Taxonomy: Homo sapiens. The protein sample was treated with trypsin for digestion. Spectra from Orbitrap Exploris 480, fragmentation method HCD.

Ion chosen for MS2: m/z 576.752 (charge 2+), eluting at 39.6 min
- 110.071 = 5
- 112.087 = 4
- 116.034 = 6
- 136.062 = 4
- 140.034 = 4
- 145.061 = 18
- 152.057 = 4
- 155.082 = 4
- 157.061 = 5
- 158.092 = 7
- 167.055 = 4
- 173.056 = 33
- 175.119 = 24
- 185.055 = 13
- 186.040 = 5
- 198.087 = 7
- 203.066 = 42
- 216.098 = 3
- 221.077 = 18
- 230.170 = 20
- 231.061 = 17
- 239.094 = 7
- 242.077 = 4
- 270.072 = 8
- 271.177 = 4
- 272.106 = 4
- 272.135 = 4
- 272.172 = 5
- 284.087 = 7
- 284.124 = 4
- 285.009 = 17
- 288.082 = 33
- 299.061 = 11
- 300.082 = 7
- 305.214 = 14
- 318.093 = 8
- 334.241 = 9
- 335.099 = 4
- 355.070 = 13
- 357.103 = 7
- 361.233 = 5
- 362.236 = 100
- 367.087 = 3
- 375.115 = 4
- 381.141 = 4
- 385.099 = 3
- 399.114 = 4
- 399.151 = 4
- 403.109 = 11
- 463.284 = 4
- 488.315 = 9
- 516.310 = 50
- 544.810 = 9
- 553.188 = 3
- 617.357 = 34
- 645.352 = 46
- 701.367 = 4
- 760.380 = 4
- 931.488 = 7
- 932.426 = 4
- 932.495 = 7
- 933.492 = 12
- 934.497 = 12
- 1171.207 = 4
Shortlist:
1. [+304.2071]-GPGEN[+0.9840]GDDS [99%]
Mods: a TMTpro tag on the N-terminus and deamidation on N5; Elemental formula: C39[13C]7H70N10[15N]2O22; Calculated monoisotopic mass: 1151.4903 Da; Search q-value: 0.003; Organism: Homo sapiens; Neutral mass: 1151.489 Da; Order not shown by the fragments: P2-G3, G6-D7, D8-S9
Matched peaks:
y2-H2O+	203.066
y2+	221.077
int(PGE)	284.124
int(N[+0.9840]GD)	288.082
intact tag	305.214
y3-H2O+	318.093
a1+	334.241
b1+	362.236
y4-H2O+	375.115
int(PGEN[+0.9840])	399.151
int(N[+0.9840]GDD)	403.109
a3+	488.315
b3+	516.310
a4+	617.357
b4+	645.352
b5+	760.380
b7+	932.426